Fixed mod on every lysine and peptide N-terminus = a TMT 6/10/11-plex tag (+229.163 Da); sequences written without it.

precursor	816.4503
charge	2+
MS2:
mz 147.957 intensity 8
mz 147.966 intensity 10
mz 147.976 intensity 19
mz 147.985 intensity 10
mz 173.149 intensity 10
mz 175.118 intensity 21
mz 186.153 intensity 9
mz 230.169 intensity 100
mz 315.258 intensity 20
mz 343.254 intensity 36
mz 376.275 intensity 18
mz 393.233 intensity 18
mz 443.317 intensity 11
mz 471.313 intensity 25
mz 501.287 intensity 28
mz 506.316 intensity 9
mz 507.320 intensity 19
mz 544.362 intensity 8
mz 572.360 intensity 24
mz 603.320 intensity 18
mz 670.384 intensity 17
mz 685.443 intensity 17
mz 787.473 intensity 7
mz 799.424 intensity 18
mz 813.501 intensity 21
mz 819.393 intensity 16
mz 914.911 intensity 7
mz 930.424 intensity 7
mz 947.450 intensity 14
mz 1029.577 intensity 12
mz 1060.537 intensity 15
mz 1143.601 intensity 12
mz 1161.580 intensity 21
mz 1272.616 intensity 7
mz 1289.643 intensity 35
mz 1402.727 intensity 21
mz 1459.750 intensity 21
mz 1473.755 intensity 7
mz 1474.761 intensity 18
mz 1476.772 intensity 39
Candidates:
1) LQTLQSENSNLR - very high, 99%
PTMs: only the fixed ones
Molecular formula: C65[13C]4H119N20[15N]O24
Theoretical neutral mass: 1630.8841 Da
Error: +1.2 ppm
Backbone bonds with an ion: 7 of 11
Protein's organism: Canis lupus
Peak labels: [(175.118, "y1"), (230.169, "whole tag"), (315.258, "a1"), (343.254, "b1"), (443.317, "a2"), (471.313, "b2"), (544.362, "a3"), (572.360, "b3"), (603.320, "y5"), (685.443, "b4"), (813.501, "b5"), (819.393, "y7"), (930.424, "y8-NH3"), (947.450, "y8"), (1029.577, "b7"), (1060.537, "y9"), (1161.580, "y10"), (1272.616, "y11-NH3"), (1289.643, "y11")]

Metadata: Sample source (organism): Canis lupus familiaris. Conditions of this sample: strain: MDCK-II. Peptides were generated by digestion with trypsin. Instrument | Orbitrap Fusion Lumos.